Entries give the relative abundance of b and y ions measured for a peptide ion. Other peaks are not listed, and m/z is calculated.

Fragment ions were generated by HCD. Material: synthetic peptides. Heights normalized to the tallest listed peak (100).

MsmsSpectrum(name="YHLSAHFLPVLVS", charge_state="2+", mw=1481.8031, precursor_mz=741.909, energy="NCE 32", msms=[
    (205.118,18,"y2"),
    (301.130,32,"b2"),
    (318.202,3,"y3"),
    (355.174,10,"b6^2"),
    (414.214,11,"b3"),
    (428.709,38,"b7^2"),
    (485.251,91,"b8^2"),
    (501.246,2,"b4"),
    (514.324,9,"y5"),
    (533.777,89,"b9^2"),
    (572.283,5,"b5"),
    (583.311,98,"b10^2"),
    (627.408,1,"y6"),
    (639.853,24,"b11^2"),
    (689.388,4,"b12^2"),
    (709.342,18,"b6"),
    (856.410,34,"b7"),
    (969.494,100,"b8"),
    (1066.547,3,"b9"),
    (1069.604,1,"y10"),
    (1165.615,48,"b10"),
    (1182.688,3,"y11"),
    (1278.699,30,"b11")
])

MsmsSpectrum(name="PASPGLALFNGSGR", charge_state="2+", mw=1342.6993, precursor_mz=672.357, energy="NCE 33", msms=[
    (169.097,55,"b2"),
    (175.119,4,"y1"),
    (232.140,1,"y2"),
    (256.129,54,"b3"),
    (319.172,1,"y3"),
    (353.182,1,"b4"),
    (376.194,10,"y4"),
    (410.203,4,"b5"),
    (467.759,1,"y9^2"),
    (490.237,16,"y5"),
    (523.287,3,"b6"),
    (544.796,44,"y11^2"),
    (588.312,12,"y12^2"),
    (594.325,3,"b7"),
    (637.305,43,"y6"),
    (750.389,44,"y7"),
    (821.426,68,"y8"),
    (934.510,21,"y9"),
    (991.532,34,"y10"),
    (1088.585,100,"y11"),
    (1175.617,32,"y12"),
    (1246.654,15,"y13")
])

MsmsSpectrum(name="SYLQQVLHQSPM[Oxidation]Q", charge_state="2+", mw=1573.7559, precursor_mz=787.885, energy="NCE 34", msms=[
    (147.076,23,"y1"),
    (251.103,95,"b2"),
    (294.112,28,"y2"),
    (364.187,24,"b3"),
    (391.165,100,"y3"),
    (478.197,15,"y4"),
    (492.245,8,"b4"),
    (542.266,2,"y9^2"),
    (549.291,1,"b9^2"),
    (592.807,1,"b10^2"),
    (606.255,2,"y5"),
    (620.304,10,"b5"),
    (641.333,1,"b11^2"),
    (719.372,10,"b6"),
    (743.314,15,"y6"),
    (832.456,4,"b7"),
    (856.398,11,"y7"),
    (955.467,9,"y8"),
    (969.515,9,"b8"),
    (1083.525,7,"y9"),
    (1097.574,12,"b9"),
    (1184.606,15,"b10"),
    (1211.584,3,"y10"),
    (1324.668,2,"y11"),
    (1428.694,1,"b12")
])